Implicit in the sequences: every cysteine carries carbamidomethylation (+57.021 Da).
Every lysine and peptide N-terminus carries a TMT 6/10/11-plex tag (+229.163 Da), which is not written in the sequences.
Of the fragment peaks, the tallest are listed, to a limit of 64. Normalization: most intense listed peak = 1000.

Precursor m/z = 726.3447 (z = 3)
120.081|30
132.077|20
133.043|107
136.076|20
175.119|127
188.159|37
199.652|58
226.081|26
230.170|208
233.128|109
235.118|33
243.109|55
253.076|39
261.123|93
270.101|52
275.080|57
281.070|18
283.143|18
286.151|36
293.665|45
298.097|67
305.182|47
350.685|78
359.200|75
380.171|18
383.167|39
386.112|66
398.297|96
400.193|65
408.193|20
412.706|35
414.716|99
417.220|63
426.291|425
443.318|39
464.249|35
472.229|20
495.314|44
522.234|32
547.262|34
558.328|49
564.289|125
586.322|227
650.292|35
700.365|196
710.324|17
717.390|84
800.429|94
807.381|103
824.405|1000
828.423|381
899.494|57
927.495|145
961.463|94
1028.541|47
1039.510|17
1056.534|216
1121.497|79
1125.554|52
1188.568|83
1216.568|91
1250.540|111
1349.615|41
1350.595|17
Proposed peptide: PVCNQVECHPYFNQR [99%]
Formula: C91[13C]4H142N27[15N]O27S2 | Theoretical neutral mass: 2176.0145 Da | Precursor mass error: -1.0 ppm | Explained intensity: 84% | Bond coverage: 11 of 14 | Order not shown by the fragments: P1-V2, P10-Y11, N13-Q14
Ions assigned:
120.08  imm. F
133.04  imm. C(cam)
136.08  imm. Y
175.12  y1
230.17  tag ion
233.13  internal PY-CO
235.12  internal HP
243.11  internal NQ
261.12  internal PY
270.10  internal CH-CO
275.08  internal CN
286.15  y2-NH3
298.10  internal CH
398.30  a2
400.19  y3-NH3
408.19  internal PYF
412.71  y6^2
417.22  y3
426.29  b2
522.23  internal PYFN
547.26  y4-NH3
558.33  a3
564.29  y4
586.32  b3
650.29  internal PYFNQ
700.37  b4
710.32  y5-NH3
800.43  a5
807.38  b11^2
824.41  y6
828.42  b5
899.49  a6
927.50  b6
961.46  y7
1028.54  a7
1039.51  b7-NH3
1056.53  b7
1121.50  y8
1188.57  a8
1216.57  b8
1250.54  y9
1349.62  y10

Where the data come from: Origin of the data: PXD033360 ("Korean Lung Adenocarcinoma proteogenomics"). The sample is from Homo sapiens. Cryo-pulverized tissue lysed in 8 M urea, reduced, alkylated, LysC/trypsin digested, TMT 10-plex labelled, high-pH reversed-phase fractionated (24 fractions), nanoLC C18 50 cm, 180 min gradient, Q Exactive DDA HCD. Sample details: material: lung tissue; clinical group: never-smoker lung adenocarcinoma without EGFR or ALK alteration; extract: tryptic peptides, high-pH reversed-phase fraction, global proteome; fraction: 13. Digestion of the proteins employed trypsin. Measured on Q Exactive (HCD).